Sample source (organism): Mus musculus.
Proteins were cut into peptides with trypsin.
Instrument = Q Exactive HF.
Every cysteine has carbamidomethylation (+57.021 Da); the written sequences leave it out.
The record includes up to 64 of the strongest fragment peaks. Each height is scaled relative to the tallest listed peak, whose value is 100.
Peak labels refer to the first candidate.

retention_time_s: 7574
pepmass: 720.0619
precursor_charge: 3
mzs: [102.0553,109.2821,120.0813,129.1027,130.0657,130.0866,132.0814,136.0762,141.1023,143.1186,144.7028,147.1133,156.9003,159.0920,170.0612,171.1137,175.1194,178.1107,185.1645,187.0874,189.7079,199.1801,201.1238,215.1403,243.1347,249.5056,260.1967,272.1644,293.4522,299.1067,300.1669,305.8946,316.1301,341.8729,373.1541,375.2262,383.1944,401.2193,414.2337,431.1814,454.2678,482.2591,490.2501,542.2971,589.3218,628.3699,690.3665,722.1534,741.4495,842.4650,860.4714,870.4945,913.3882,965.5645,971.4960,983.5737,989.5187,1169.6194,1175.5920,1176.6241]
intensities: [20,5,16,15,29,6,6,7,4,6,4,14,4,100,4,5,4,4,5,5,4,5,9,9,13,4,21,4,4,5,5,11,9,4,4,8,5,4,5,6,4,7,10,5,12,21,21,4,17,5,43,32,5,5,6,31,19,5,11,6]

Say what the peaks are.
y1	147.11
y2	260.20
y3	375.23
y4	490.25
y5	589.32
y6	690.37
y8	860.47
y9	989.52
y10	1175.59
b4	414.23
b6	628.37
b7	741.45
b8	870.49
b9	983.57
y1-18	129.10
y1-17	130.09
y8-18	842.47
y9-18	971.50
b9-18	965.56
GL-28 internal	143.12
GL internal	171.11
TV internal	201.12
LT internal	215.14
IE internal	243.13
WE internal	316.13
IELW internal	542.30
imm E	102.06
imm W	159.09

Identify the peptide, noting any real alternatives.
  KN(deam)GLTLIELWEGLTVDDIK - 90%

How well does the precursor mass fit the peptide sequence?
Error in ppm: +3.2 (calculated m/z 720.0596).

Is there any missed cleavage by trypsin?
missed=1; after K1.

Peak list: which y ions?
y1, y2, y3, y4, y5, y6, y8, y9 and y10.